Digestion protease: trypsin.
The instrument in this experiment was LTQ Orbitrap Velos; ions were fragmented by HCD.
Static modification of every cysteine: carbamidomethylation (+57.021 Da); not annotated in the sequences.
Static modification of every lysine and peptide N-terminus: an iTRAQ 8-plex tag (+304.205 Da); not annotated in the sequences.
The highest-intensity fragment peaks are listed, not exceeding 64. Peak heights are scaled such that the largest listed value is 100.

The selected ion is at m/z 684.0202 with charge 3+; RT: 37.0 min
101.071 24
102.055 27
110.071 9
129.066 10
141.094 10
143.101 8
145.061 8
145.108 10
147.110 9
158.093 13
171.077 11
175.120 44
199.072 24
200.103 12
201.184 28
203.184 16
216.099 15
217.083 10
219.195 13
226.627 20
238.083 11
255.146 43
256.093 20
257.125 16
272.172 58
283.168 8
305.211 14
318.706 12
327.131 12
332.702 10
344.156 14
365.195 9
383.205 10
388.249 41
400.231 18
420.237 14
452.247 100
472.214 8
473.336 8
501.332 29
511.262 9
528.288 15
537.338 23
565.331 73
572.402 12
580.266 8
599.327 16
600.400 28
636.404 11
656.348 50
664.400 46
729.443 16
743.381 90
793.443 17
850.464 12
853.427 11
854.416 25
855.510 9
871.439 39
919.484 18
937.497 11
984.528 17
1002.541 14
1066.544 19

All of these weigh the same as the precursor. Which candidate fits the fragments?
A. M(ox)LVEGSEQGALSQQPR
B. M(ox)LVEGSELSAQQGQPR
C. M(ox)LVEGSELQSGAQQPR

The peptide is M(ox)LVEGSELQSGAQQPR (C). Totals of matched b and y ions: 13 for A, 13 for B and 16 for C.

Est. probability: 99%
Peak labels:
ion	m/z
immonium Q	101.071
immonium E	102.055
internal-GA	129.066
internal-GS	145.061
y1-NH3	158.093
y1	175.120
internal-SE-H2O	199.072
internal-AQ	200.103
internal-QS	216.099
internal-SE	217.083
y2-NH3	255.146
internal-QQ	257.125
y2	272.172
tag ion	305.211
internal-QSGA	344.156
y3-NH3	383.205
y3	400.231
b1	452.247
b2-CH4SO	501.332
y4-NH3	511.262
y4	528.288
a2	537.338
b2	565.331
y5	599.327
b3-CH4SO	600.400
a3	636.404
y6	656.348
b3	664.400
b4-CH4SO	729.443
y7	743.381
b4	793.443
b5	850.464
y8-H2O	853.427
y8-NH3	854.416
y8	871.439
b6-H2O	919.484
b6	937.497
y9	984.528
b7-CH4SO	1002.541
b7	1066.544